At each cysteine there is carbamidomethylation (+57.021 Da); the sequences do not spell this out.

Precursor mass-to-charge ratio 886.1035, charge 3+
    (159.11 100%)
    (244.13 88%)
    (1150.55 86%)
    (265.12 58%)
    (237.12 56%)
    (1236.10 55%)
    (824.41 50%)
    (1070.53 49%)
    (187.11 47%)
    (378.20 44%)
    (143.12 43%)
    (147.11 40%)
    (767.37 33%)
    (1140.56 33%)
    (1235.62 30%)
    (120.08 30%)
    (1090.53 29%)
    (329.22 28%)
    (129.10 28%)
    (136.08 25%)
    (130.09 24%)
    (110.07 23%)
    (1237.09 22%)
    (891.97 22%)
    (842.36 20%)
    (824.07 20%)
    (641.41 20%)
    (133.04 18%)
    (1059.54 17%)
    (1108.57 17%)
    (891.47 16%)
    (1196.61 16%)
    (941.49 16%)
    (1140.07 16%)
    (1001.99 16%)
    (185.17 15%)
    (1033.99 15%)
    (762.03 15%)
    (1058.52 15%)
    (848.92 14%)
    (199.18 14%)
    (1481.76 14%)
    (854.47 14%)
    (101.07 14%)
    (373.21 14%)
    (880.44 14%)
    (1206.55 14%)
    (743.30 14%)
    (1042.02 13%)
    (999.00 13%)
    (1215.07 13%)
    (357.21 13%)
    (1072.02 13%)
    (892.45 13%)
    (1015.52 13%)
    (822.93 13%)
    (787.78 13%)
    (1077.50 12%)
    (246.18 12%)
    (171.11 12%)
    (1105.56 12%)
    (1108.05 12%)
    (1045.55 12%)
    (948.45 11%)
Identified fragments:
110.07: immonium H
120.08: immonium F
129.10: y1-H2O
130.09: y1-NH3
133.04: immonium C(cam)
136.08: immonium Y
147.11: y1
159.11: a2
187.11: b2
244.13: b3
246.18: y2
329.22: a4
357.21: b4
822.93: y13²⁺
824.07: y21³⁺
824.41: y21³⁺ 13C
880.44: precursor-NH3³⁺
891.47: y14²⁺
891.97: y14²⁺ 13C
1042.02: y17²⁺
1070.53: y18²⁺
1150.55: y19²⁺
1235.62: y21²⁺
Sequence: SVGICGSDVHYWEYGRIGNFIVK 90%
Modifications: only the fixed ones | Molecular formula: C121H178N32O34S | Precursor error: -0.6 ppm | Matched intensity: 49% | Cleavages seen: 9 of 22 | Protein's organism: Homo sapiens | Order taken from the database: S1-V2, S7-V9, Y11-I21

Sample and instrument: The sample under study is from Homo sapiens. The sample: method: Q Exactive, LC-MS/MS. Fragmentation by HCD.